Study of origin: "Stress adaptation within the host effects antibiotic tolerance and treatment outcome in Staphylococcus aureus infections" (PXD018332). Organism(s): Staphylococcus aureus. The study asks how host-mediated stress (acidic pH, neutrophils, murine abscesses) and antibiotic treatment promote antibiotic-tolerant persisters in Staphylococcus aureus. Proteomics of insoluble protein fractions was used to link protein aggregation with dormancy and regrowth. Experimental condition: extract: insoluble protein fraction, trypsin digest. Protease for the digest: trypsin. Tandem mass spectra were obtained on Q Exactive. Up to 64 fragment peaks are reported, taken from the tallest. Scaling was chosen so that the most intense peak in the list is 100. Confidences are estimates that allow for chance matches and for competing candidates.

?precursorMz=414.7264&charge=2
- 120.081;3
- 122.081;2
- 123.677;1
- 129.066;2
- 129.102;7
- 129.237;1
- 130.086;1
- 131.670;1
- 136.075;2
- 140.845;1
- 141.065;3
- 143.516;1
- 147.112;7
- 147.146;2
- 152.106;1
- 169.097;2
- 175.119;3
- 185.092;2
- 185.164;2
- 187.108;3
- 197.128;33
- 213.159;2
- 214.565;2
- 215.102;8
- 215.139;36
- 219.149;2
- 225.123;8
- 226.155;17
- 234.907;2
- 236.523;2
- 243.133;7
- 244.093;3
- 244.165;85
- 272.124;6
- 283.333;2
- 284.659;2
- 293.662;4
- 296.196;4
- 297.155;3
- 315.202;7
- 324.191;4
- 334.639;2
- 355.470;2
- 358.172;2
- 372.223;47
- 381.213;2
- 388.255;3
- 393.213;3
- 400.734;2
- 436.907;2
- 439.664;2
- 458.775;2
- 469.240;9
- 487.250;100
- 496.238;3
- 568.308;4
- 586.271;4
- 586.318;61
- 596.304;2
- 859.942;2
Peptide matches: {"ELVDGAPK": 0.99}
Modifications: none | Elemental formula: C36H61N9O13 | Mass error: -0.8 ppm | Cleavages seen: 6 of 7 | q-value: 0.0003 | Organism: Staphylococcus aureus | Precursor neutral mass: 827.438 Da | Order not fixed by the main ion series: E1-L2
Peaks accounted for:
int GA 129.066
y1-H2O 129.102
y1-NH3 130.086
y1 147.112
int AP 169.097
int LV-CO 185.164
int VD-CO 187.108
int LV 213.159
int VD 215.102
a2 215.139
b2-H2O 225.123
y2-H2O 226.155
b2 243.133
int DGA 244.093
y2 244.165
int VDG 272.124
y6-H2O^2+ 284.659
y6^2+ 293.662
y3 315.202
b3-H2O 324.191
y4 372.223
y5-H2O 469.240
y5 487.250
b5-H2O 496.238
y6-H2O 568.308
y6 586.318